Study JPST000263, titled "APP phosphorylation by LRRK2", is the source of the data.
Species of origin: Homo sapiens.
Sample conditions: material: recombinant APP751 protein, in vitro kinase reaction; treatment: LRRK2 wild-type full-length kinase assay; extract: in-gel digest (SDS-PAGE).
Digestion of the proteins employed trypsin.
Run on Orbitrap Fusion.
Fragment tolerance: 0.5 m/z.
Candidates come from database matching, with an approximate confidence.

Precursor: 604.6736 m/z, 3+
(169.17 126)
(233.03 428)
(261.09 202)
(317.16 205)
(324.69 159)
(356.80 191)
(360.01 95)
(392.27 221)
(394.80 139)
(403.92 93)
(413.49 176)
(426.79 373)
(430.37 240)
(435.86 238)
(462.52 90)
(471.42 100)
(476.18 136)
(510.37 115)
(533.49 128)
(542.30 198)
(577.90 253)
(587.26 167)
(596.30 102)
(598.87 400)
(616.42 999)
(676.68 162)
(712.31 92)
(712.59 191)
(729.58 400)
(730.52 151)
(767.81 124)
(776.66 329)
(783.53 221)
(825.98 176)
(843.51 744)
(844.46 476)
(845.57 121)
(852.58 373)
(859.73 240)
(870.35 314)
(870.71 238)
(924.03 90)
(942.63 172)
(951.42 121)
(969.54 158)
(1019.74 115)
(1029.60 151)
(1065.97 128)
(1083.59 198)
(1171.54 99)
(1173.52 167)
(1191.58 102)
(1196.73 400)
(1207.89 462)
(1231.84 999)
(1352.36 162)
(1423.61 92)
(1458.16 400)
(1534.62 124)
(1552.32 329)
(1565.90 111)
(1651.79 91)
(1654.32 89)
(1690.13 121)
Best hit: M(ox)LTVHNASVNLSVIGLK
Match confidence: near certain, 99%
Alternatives: none found
Intensity explained: 52% | Backbone bonds with an ion: 10 of 16 | Protein match: Leucine-rich repeat serine/threonine-protein kinase 2 (LRRK2, Q5S007) | Position in protein: 121-137 | Organism: Homo sapiens
Peak assignments:
317.16  y3 +GLK
430.37  y4 +I
616.42  y6 +SV
729.58  y7 +L
843.51  y8 +N
942.63  y9 +V
1029.60  y10 +S
676.68  y13²⁺ +HNA
776.66  y15²⁺ +TV
261.09  b2 +M(ox)L
712.31  b6
356.80  b6²⁺
783.53  b7 +A
392.27  b7²⁺
870.35  b8 +S
435.86  b8²⁺
969.54  b9 +V
1083.59  b10 +N
1196.73  b11 +L
426.79  b8-H2O²⁺
951.42  b9-H2O
476.18  b9-H2O²⁺
533.49  b10-H2O²⁺
233.03  a2
413.49  y8-H2O²⁺ or y4-NH3
730.52  y7+i
844.46  y8+i